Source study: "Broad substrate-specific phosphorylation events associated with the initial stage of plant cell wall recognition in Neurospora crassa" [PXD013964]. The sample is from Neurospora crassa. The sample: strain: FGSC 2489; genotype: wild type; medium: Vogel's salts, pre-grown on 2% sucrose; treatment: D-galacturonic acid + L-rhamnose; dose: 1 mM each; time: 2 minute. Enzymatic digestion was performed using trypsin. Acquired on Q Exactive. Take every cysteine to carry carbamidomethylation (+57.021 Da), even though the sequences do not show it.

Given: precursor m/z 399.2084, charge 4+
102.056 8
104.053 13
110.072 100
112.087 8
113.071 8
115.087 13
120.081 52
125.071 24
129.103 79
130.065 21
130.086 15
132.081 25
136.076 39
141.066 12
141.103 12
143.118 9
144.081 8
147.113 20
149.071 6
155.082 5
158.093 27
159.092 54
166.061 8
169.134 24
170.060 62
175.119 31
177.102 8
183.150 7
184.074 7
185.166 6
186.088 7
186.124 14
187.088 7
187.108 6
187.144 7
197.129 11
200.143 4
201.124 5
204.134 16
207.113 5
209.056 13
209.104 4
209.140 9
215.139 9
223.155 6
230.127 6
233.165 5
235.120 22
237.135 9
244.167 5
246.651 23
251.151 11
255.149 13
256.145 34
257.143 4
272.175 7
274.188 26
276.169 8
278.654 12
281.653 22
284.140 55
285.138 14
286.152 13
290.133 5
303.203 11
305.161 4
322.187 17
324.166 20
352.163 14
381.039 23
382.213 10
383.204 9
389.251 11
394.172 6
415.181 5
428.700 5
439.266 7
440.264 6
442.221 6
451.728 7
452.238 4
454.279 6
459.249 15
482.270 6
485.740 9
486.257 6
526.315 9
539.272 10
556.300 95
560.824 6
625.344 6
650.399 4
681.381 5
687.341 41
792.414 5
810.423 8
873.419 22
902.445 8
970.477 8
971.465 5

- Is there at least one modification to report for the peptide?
  No, none.

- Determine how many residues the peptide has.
  14 residues in total.

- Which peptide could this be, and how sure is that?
  #1 NAGGKPVPWMPHFR - 99%

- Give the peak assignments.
  175.119 = y1, 322.187 = y2, 459.249 = y3, 230.127 = y3(2+), 556.300 = y4, 278.654 = y4(2+), 687.341 = y5, 873.419 = y6, 970.477 = y7, 485.740 = y7(2+), 324.166 = y7(3+), 186.088 = b2, 305.161 = y2-17, 442.221 = y3-17, 539.272 = y4-17, 428.700 = y6-17(2+), 158.093 = a2, 415.181 = int(PWM), 104.053 = Imm-M, 110.072 = Imm-H, 112.087 = Imm-R-17, 120.081 = Imm-F, 159.092 = Imm-W

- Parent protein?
  sterol 22-desaturase (NCU05278, Q7S8K7), residues 191 to 204.

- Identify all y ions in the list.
  y1, y2, y3, y4, y5, y6 and y7.

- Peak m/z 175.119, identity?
  The peak at m/z 175.119 belongs to y1, i.e. the last residue (R), charge 1+.